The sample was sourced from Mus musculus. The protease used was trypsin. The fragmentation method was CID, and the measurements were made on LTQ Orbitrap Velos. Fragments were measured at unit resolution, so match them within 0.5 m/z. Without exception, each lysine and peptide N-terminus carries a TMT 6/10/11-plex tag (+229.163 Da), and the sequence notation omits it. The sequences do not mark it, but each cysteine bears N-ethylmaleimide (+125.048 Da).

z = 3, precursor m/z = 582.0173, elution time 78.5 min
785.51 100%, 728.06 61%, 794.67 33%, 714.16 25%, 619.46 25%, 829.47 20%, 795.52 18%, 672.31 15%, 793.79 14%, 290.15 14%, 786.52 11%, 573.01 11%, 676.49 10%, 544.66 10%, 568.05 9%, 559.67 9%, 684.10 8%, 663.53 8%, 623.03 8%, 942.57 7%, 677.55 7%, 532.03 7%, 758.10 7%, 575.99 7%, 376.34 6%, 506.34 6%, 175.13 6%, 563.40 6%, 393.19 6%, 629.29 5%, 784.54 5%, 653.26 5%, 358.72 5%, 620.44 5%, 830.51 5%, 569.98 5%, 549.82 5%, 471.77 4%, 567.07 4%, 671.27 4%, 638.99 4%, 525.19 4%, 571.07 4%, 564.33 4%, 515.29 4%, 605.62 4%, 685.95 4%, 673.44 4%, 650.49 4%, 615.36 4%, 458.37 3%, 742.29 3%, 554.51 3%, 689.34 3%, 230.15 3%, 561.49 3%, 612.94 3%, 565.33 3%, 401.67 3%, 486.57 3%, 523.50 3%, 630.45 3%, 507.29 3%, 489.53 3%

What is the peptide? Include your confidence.
YLLPLILGGREDR
Chance of being right: 99%
Close rivals: nothing close

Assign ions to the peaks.
785.51 b12²⁺, 728.06 b11²⁺, 619.46 b3, 829.47 b5, 672.31 y6-NH3, 290.15 y2, 676.49 y12²⁺, 663.53 b10²⁺, 942.57 b6, 506.34 b2, 175.13 y1, 563.40 y10²⁺, 393.19 b1, 620.44 b3+i, 830.51 b5+i, 673.44 y6-NH3+i, 458.37 y8²⁺, 689.34 y6, 401.67 y7²⁺, 507.29 b2+i